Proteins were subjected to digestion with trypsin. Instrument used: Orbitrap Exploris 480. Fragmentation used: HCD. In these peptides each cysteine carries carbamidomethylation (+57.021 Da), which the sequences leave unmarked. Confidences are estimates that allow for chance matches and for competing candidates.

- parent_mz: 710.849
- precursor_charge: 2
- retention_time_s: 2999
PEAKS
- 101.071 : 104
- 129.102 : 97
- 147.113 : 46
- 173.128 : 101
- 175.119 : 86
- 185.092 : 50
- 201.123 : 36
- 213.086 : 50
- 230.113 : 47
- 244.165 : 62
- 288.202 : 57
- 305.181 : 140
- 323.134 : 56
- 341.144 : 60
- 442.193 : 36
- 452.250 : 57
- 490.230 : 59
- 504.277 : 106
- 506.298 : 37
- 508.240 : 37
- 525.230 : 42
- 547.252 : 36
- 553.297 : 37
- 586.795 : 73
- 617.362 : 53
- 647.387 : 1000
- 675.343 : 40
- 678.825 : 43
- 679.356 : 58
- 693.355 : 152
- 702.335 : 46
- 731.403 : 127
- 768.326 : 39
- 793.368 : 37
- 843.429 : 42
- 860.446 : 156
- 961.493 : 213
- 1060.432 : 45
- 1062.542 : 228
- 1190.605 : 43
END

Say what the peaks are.
101.071 [imm. Q], 175.119 [y1], 213.086 [b2-H2O], 288.202 [y2], 341.144 [b3-H2O], 442.193 [b4-H2O], 504.277 [y4], 586.795 [y10-H2O^2+], 617.362 [y5], 702.335 [p-NH3^2+], 731.403 [y6], 860.446 [y7], 961.493 [y8], 1062.542 [y9], 1190.605 [y10]

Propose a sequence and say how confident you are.
- ETQTTENLSELR, probability 99%

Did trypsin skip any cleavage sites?
None.

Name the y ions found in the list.
y1, y2, y4, y5, y6, y7, y8, y9 and y10.

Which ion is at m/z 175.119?
m/z 175.119 is identified as y1, representing the last residue (R), charge 1+.

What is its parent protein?
chorismate mutase (aroF_2, A0A6N2XJQ2, Bacteroides intestinalis), residues 261 to 272; number of other genes with the same peptide: 4.